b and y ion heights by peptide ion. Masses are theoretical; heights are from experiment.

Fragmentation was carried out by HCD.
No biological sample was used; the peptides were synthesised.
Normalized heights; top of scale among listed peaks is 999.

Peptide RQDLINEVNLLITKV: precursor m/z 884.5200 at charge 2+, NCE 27
246.181 322 (y2), 285.167 23 (b2)
347.229 553 (y3), 400.194 165 (b3)
460.313 190 (y4), 484.762 129 (b8++)
513.278 37 (b4), 541.783 456 (b9++)
573.397 102 (y5), 598.325 999 (b10++)
626.362 99 (b5), 654.867 381 (b11++)
711.409 137 (b12++), 740.405 33 (b6)
761.933 266 (b13++), 800.524 55 (y7)
825.981 112 (b14++), 869.448 143 (b7)
899.592 29 (y8), 968.516 162 (b8)
1082.559 209 (b9), 1142.678 24 (y10)
1195.643 342 (b10), 1308.727 449 (b11)
1368.846 52 (y12), 1421.811 659 (b12)
1522.859 245 (b13)

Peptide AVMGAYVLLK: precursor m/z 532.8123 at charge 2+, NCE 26
147.113 36 (y1), 171.113 378 (b2)
260.197 26 (y2), 302.153 31 (b3)
359.175 15 (b4), 373.281 40 (y3)
447.760 310 (y8++), 472.349 23 (y4)
497.294 19 (y9++), 593.275 10 (b6)
635.413 82 (y5), 706.450 97 (y6)
763.471 702 (y7), 894.512 999 (y8)
993.580 9 (y9)

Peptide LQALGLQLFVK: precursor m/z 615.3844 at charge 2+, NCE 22
147.113 115 (y1), 242.150 755 (b2)
246.181 130 (y2), 313.187 422 (b3)
393.250 104 (y3), 426.271 152 (b4)
459.295 8 (y8++), 483.293 37 (b5)
494.813 26 (y9++), 506.334 57 (y4)
558.842 109 (y10++), 596.377 37 (b6)
634.392 86 (y5), 724.435 35 (b7)
747.476 59 (y6), 804.498 479 (y7)
837.519 52 (b8), 917.582 291 (y8)
984.588 71 (b9), 988.619 999 (y9)
1083.656 55 (b10), 1116.678 11 (y10)